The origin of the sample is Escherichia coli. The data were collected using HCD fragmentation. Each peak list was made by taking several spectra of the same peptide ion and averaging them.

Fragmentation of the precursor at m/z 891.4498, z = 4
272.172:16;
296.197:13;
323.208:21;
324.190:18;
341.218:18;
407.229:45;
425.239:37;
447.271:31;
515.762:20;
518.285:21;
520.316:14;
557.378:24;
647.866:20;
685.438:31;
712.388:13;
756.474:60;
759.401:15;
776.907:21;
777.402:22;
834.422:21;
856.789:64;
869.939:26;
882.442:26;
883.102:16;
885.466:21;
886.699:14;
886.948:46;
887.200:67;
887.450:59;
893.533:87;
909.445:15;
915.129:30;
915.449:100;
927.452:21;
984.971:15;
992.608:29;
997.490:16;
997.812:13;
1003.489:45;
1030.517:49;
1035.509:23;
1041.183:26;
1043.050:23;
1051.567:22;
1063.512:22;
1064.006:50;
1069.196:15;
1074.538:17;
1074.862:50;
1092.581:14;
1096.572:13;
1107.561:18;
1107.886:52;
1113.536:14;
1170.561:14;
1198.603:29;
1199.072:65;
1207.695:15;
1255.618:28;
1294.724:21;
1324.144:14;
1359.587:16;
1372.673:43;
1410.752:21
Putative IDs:
  QIVTLTYPHIGNVGTN[+0.9840]DADEESSQVHAQGLVIR (near certain)
PTMs: deamidation on N16; Elemental formula: C153H244N44O54; Calculated monoisotopic mass: 3561.7700 Da; Explained intensity: 67%; Source protein: Carbamoyl phosphate synthase small chain (carA, P0A6F1); Position in protein: 51-83; Organism: Escherichia coli
Peak identities:
915.45	y26^3
893.53	y8
887.20	prec-NH3^4
1199.07	y23^2
756.47	y7
887.45	prec-NH3^4 13C
1107.89	y31^3
1074.86	y30^3
1064.01	y20^2
886.95	prec-H2O^4
1003.49	y28^3
1372.67	y26^2
425.24	b4-NH3
685.44	y6
447.27	y8^2
992.61	y9
1255.62	y24^2
1041.18	y29^3
869.94	y16^2
557.38	y5
777.40	y14^2 13C
927.45	y17^2
834.42	y15^2
1294.72	y12
776.91	y14^2
323.21	b3-H2O
647.87	y12^2
341.22	b3
324.19	b3-NH3
883.10	y25^3
997.49	b19-NH3^2
1207.70	y11
984.97	y18^2
1113.54	y21^2
1170.56	y22^2
1324.14	y25^2
712.39	y13^2